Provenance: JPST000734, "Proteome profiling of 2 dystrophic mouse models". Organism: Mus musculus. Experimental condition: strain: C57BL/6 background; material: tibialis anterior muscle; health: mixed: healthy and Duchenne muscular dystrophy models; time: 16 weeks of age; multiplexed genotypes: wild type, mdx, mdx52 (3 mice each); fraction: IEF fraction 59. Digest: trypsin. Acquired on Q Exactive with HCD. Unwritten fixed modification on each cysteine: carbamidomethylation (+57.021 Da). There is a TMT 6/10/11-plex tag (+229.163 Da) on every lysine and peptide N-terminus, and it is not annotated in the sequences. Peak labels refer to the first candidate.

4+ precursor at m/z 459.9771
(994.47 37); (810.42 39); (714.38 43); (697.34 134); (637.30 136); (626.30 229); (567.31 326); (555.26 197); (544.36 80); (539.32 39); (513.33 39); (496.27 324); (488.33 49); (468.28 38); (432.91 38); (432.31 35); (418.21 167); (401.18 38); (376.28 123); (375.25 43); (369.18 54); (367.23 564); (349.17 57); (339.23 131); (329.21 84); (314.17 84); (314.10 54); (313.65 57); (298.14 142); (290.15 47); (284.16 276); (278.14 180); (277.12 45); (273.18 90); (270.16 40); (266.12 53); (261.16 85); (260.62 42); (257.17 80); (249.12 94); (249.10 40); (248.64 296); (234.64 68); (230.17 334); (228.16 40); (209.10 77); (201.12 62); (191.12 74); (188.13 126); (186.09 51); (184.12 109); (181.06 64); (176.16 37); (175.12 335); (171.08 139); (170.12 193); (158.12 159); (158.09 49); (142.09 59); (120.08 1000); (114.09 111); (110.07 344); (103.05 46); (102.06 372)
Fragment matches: 175.12 is y1, 290.15 is y2, 418.21 is y3, 555.26 is y4, 278.14 is y4++, 626.30 is y5, 313.65 is y5++, 697.34 is y6, 349.17 is y6++, 810.42 is y7, 994.47 is y9, 367.23 is b1, 184.12 is b1++, 496.27 is b2, 248.64 is b2++, 567.31 is b3, 284.16 is b3++, 714.38 is b4, 158.09 is y1-NH3, 401.18 is y3-NH3, 339.23 is a1, 468.28 is a2, 539.32 is a3, 209.10 is AH internal, 249.12 is FE-CO internal, 266.12 is HQ internal, 277.12 is FE internal, 298.14 is SD(-h2o)L internal, 314.10 is ESD(-h2o) internal, 369.18 is SD(-h2o)LA internal, 102.06 is immonium E, 110.07 is immonium H, 120.08 is immonium F, 230.17 is intact tag
Rank 1: HEAFESD(-h2o)LAAHQDR (prob. 65%); or HEAFES(-h2o)DLAAHQDR (prob. 20%); or HEAFE(-h2o)SDLAAHQDR (prob. 5%)
Localization is not certain.